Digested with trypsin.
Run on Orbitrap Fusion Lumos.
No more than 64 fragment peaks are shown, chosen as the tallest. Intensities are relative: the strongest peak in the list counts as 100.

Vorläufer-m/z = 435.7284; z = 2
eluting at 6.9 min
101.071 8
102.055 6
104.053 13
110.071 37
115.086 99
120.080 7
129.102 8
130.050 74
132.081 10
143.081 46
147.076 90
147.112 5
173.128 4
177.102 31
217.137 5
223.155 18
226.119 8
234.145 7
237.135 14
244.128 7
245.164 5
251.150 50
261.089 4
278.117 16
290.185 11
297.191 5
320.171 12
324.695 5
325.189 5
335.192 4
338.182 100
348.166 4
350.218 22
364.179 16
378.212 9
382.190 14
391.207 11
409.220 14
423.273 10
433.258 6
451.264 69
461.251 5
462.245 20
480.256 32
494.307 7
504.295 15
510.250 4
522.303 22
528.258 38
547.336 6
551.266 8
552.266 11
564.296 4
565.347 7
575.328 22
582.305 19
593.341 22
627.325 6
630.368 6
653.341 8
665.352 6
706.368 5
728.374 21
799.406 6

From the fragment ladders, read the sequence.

The precursor at m/z 435.7284 with charge 2+ has a neutral mass of 869.442 Da.

y series (read from the C-terminus; start 19.018, water plus a proton):
y1 147.076: +128.058 = Q
y2 278.117: +131.041 = M
y4 528.258: +250.141 = a gap that may be H + L/I (this step gives no order)
y5 627.325: +99.067 = V
y6 728.374: +101.049 = T
y7 799.406: +71.032 = A
Remaining mass between the last y ion and MH+: 71.04 = A

b-ion series, N-terminus onward, starting at 1.007 (a proton):
b2 143.081: +142.074 = maybe A + A
b3 244.128: +101.047 = T
b5 480.256: +236.128 = a gap that may be H + V (this step gives no order)
b6 593.341: +113.085 = L/I
MH+ less water exceeds the last b ion by 259.10, corresponding to a gap that may be C(+57.02) + V, or M + Q (this step gives no order)

b 480.256 plus y 528.258 differs from the neutral mass plus two protons by 137.06 = H

The match is the peptide AATVHLMQ. Its calculated mass is 869.443 Da. The masses do not tell L from I, so that choice is not read from the ladders.

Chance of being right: 99%
Annotated peaks: y1 = 147.076 | y2 = 278.117 | y4 = 528.258 | y5 = 627.325 | y6 = 728.374 | y7 = 799.406 | b2 = 143.081 | b3 = 244.128 | b5 = 480.256 | b6 = 593.341 | y1-NH3 = 130.050 | y2-NH3 = 261.089 | y4-H2O = 510.250 | b3-H2O = 226.119 | b4-H2O = 325.189 | b5-H2O = 462.245 | b6-H2O = 575.328 | b7-H2O = 706.368 | a2 = 115.086 | a6 = 565.347 | internal HL-CO = 223.155 | internal VH = 237.135 | internal HL = 251.150 | internal TVH-H2O = 320.171 | internal TVH = 338.182 | internal VHL = 350.218 | internal HLM = 382.190 | internal ATVH = 409.220 | internal TVHL = 451.264 | imm Q = 101.071 | imm M = 104.053 | imm H = 110.071